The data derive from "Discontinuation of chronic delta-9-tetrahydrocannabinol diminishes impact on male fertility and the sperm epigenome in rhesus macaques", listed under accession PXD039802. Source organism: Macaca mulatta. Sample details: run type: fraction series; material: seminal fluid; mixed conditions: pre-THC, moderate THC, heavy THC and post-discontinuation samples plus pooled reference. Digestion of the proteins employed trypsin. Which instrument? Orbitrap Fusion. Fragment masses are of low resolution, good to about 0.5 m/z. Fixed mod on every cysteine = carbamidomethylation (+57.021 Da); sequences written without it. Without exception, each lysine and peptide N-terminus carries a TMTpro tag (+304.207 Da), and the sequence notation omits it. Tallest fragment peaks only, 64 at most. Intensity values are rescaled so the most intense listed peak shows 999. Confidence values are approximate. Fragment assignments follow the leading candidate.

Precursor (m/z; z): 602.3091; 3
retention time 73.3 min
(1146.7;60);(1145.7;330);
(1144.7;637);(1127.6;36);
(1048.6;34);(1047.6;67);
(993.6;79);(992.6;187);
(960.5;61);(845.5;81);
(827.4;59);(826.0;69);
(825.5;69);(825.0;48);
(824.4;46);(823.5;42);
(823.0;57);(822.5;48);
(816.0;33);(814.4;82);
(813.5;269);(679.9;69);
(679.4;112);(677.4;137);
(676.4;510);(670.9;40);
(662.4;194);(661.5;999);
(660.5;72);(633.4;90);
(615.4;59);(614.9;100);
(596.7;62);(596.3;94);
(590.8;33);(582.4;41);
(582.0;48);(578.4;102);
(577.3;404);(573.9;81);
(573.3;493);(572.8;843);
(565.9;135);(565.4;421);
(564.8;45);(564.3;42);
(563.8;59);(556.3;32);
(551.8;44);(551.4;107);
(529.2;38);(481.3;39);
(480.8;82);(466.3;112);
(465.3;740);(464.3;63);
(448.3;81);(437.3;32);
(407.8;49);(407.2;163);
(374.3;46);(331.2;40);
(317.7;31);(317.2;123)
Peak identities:
ion	m/z
y(2)-H2O	317.2
y(6)++	407.2
a(1)	437.3
y(3)	448.3
b(1)	465.3
b(1) 13C	466.3
y(7)++	480.8
b(7)++	565.4
y(9)++	572.8
y(4)	577.3
y(4) 13C	578.4
parent-H2O+++	596.3
b(8)++	614.9
a(3)	633.4
b(3)	661.5
b(3) 13C	662.4
y(5)	676.4
y(5) 13C	677.4
b(9)++	679.4
y(6)	813.5
y(6) 13C	814.4
b(11)++	816.0
b(5)	845.5
y(7)	960.5
b(6)	992.6
b(6) 13C	993.6
y(8)	1047.6
y(8) 13C	1048.6
y(9)-NH3	1127.6
y(9)	1144.7
y(9) 13C	1145.7
Sequence: CPVPSFHVELCR - very high
PTMs: only the fixed ones; Error: -1.7 ppm; Share of listed intensity explained: 76%; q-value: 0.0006; Measured neutral mass: 1803.905 Da; Residues whose order the peaks leave open: P2-V3, L10-C11